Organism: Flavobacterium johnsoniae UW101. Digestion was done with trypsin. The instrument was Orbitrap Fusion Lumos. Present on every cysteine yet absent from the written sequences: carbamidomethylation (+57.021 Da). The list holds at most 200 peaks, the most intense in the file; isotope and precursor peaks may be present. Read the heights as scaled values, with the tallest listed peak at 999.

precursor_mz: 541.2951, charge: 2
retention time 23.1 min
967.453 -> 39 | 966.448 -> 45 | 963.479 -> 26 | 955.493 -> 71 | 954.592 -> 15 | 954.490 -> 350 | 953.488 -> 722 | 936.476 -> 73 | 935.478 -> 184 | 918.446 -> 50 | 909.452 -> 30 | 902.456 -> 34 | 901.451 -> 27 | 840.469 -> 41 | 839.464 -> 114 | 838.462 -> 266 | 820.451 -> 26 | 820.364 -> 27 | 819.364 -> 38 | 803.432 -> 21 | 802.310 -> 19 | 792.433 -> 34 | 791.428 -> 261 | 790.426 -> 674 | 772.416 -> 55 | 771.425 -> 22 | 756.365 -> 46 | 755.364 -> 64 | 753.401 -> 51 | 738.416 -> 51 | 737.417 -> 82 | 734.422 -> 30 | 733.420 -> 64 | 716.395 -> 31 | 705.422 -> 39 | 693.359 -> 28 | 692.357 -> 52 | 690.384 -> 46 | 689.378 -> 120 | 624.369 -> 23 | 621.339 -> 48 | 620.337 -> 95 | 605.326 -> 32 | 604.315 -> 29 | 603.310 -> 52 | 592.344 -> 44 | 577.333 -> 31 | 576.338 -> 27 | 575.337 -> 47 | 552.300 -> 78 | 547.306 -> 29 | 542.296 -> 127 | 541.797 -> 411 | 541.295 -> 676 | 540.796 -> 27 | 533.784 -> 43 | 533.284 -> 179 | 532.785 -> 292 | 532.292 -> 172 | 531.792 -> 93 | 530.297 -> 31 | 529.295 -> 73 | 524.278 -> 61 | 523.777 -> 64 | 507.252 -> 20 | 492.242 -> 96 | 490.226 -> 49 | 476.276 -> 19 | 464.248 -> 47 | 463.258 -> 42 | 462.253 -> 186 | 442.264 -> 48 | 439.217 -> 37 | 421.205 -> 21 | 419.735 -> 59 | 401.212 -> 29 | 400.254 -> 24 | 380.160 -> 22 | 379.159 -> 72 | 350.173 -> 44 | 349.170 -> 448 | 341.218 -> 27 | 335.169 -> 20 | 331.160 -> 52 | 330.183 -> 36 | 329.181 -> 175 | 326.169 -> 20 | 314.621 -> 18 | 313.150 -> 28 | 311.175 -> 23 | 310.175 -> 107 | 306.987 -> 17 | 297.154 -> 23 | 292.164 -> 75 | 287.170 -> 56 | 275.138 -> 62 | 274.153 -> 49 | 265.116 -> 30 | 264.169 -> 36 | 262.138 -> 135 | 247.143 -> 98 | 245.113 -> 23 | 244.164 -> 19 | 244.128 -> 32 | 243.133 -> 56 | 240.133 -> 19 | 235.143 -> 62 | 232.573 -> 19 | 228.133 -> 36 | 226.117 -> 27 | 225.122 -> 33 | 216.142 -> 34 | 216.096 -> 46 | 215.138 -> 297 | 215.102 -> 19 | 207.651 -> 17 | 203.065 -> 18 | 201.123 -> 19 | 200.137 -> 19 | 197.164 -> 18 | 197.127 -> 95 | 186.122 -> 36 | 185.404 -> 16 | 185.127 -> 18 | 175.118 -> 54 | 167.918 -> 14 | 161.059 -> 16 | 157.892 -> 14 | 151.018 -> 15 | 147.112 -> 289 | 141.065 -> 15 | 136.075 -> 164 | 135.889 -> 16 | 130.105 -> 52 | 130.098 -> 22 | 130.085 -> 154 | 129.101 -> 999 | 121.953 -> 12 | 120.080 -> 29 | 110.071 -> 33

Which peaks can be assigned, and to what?
147.11 -> y1, 262.14 -> y2, 349.17 -> y3, 462.25 -> y4, 575.34 -> y5, 689.38 -> y6, 790.43 -> y7, 953.49 -> y8, 292.16 -> b2, 507.25 -> b4, 620.34 -> b5, 733.42 -> b6, 820.45 -> b7, 935.48 -> b8, 129.10 -> y1-H2O, 130.09 -> y1-NH3, 244.13 -> y2-H2O, 245.11 -> y2-NH3, 331.16 -> y3-H2O, 772.42 -> y7-H2O, 274.15 -> b2-H2O, 275.14 -> b2-NH3, 490.23 -> b4-NH3, 603.31 -> b5-NH3, 716.40 -> b6-NH3, 803.43 -> b7-NH3, 918.45 -> b8-NH3, 264.17 -> a2, 592.34 -> a5, 705.42 -> a6, 532.29 -> p-H2O²⁺, 532.79 -> p-NH3²⁺, 541.30 -> p²⁺, 200.14 -> int. NL-CO, 201.12 -> int. IS, 203.07 -> int. SD, 216.10 -> int. TN, 228.13 -> int. NL, 265.12 -> int. YT, 329.18 -> int. TNL, 341.22 -> int. NLI, 379.16 -> int. YTN, 442.26 -> int. TNLI, 492.24 -> int. YTNL, 136.08 -> imm. Y, 130.11 -> y1-H2O iso1, 330.18 -> int. TNL iso1, 350.17 -> y3 iso1, 380.16 -> int. YTN iso1, 463.26 -> y4 iso1, 533.28 -> p-NH3²⁺ iso1, 533.78 -> p-NH3²⁺ iso2, 541.80 -> p²⁺ iso1, 542.30 -> p²⁺ iso2, 576.34 -> y5 iso1, 604.32 -> b5-NH3 iso1, 621.34 -> b5 iso1, 690.38 -> y6 iso1, 734.42 -> b6 iso1, 791.43 -> y7 iso1, 792.43 -> y7 iso2, 936.48 -> b8 iso1, 954.49 -> y8 iso1, 955.49 -> y8 iso2

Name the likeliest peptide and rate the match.
- KYTNLISDK, 99%

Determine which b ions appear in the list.
b2, b4, b5, b6, b7 and b8.

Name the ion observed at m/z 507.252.
The signal at m/z 507.252 is annotated b4: the first 4 residues (KYTN), charge 1+.

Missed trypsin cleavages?
Missed sites: 1, after K1.